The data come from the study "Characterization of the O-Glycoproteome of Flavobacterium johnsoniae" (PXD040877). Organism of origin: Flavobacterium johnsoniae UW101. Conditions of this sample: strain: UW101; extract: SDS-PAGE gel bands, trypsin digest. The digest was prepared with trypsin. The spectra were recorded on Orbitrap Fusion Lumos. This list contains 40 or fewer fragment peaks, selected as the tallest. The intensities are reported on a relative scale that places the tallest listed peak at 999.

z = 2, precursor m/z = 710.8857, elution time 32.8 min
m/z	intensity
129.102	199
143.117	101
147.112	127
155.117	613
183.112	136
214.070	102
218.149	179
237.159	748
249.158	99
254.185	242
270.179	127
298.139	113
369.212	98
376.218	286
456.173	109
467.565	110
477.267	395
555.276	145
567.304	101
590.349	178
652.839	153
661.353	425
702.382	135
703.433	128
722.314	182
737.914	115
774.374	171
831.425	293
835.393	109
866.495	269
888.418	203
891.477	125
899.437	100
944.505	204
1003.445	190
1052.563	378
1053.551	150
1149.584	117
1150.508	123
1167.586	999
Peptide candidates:
1. (+26)-VKDGEYLITGTAK (confidence 80%)
Labelled peaks:
m/z 147.112: y1
m/z 218.149: y2
m/z 376.218: y4
m/z 477.267: y5
m/z 590.349: y6
m/z 703.433: y7
m/z 866.495: y8
m/z 1052.563: y10
m/z 1167.586: y11
m/z 254.185: b2
m/z 369.212: b3
m/z 555.276: b5
m/z 831.425: b7
m/z 944.505: b8
m/z 129.102: y1-H2O
m/z 1149.584: y11-H2O
m/z 237.159: b2-NH3